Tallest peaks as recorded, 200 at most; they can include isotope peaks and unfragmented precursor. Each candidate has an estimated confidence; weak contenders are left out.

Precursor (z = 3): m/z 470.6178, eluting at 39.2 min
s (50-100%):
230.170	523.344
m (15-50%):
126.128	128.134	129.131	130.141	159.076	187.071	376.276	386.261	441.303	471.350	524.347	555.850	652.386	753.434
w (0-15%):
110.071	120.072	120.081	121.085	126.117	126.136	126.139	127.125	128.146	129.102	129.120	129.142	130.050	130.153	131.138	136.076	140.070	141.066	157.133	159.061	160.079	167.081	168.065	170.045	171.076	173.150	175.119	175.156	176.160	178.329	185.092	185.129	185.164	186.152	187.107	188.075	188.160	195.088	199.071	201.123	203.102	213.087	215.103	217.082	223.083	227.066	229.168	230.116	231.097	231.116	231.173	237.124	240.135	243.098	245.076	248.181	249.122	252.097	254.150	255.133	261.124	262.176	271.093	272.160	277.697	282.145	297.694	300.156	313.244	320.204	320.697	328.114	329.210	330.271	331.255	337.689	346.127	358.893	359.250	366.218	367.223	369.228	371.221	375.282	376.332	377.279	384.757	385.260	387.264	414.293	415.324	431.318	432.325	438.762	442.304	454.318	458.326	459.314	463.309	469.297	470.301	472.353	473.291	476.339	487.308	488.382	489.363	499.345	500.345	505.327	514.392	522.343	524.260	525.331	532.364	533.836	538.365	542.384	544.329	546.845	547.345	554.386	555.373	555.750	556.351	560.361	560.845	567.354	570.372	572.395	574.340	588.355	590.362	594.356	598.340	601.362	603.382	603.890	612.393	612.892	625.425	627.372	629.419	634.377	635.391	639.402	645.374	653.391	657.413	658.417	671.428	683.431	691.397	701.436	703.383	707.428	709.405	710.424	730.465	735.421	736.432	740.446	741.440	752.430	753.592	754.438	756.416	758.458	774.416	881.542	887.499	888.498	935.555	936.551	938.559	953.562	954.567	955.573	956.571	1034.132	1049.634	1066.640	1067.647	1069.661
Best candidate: DALK[TMT6plex]TEFK[TMT6plex]
Reliability: 0.99
Lower-ranked matches: -
Modified residues: a TMT 6/10/11-plex tag on K4 and a TMT 6/10/11-plex tag on K8
Monoisotopic mass: 1408.8332 Da
Error: -1.1 ppm
Backbone bonds with an ion: 6 of 7
Precursor neutral mass: 1408.832 Da
Explained peaks: 120.081 -> imm(F), 121.085 -> imm(F) isotope, 126.117 -> reporter, 126.128 -> reporter, 126.136 -> reporter, 127.125 -> reporter, 128.134 -> reporter, 129.131 -> reporter, 129.142 -> reporter, 130.141 -> reporter, 131.138 -> reporter, 157.133 -> int. AL-CO, 159.076 -> a2+, 160.079 -> a2+ isotope, 185.129 -> int. AL, 187.071 -> b2+, 188.075 -> b2+ isotope, 203.102 -> int. TE-CO, 213.087 -> int. TE-H2O, 230.170 -> cleaved tag, 231.097 -> int. TE, 231.173 -> cleaved tag isotope, 262.176 -> y2++, 272.160 -> a3+, 282.145 -> b3-H2O+, 300.156 -> b3+, 320.204 -> b4-H2O++, 320.697 -> b4-NH3++, 329.210 -> b4++, 359.250 -> y1-NH3+, 371.221 -> b5-NH3++, 376.276 -> y1+, 377.279 -> y1+ isotope, 431.318 -> int. K[TMT6plex]T-CO, 432.325 -> int. K[TMT6plex]T-CO isotope, 441.303 -> int. K[TMT6plex]T-H2O, 442.304 -> int. K[TMT6plex]T-H2O isotope, 459.314 -> int. K[TMT6plex]T, 471.350 -> int. LK[TMT6plex], 472.353 -> int. LK[TMT6plex] isotope, 523.344 -> y2+, 524.347 -> y2+ isotope, 542.384 -> int. ALK[TMT6plex], 546.845 -> y5-H2O++, 547.345 -> y5-H2O++ isotope, 554.386 -> int. LK[TMT6plex]T-H2O, 555.850 -> y5++, 556.351 -> y5++ isotope, 572.395 -> int. LK[TMT6plex]T, 588.355 -> int. K[TMT6plex]TE, 603.382 -> y6-H2O++, 612.393 -> y6++, 612.892 -> y6++ isotope, 629.419 -> a4+, 634.377 -> y3-H2O+, 639.402 -> b4-H2O+, 652.386 -> y3+, 653.391 -> y3+ isotope, 657.413 -> b4+, 658.417 -> b4+ isotope, 701.436 -> int. LK[TMT6plex]TE, 730.465 -> a5+, 735.421 -> y4-H2O+, 740.446 -> b5-H2O+, 741.440 -> b5-NH3+, 753.434 -> y4+, 754.438 -> y4+ isotope, 758.458 -> b5+, 887.499 -> b6+, 888.498 -> b6+ isotope

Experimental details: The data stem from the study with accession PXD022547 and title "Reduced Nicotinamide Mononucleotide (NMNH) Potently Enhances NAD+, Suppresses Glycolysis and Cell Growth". Sample from Homo sapiens. Recorded for this sample: material: cultured cells. Digest: trypsin. Spectra from Orbitrap Fusion Lumos, fragmentation method HCD.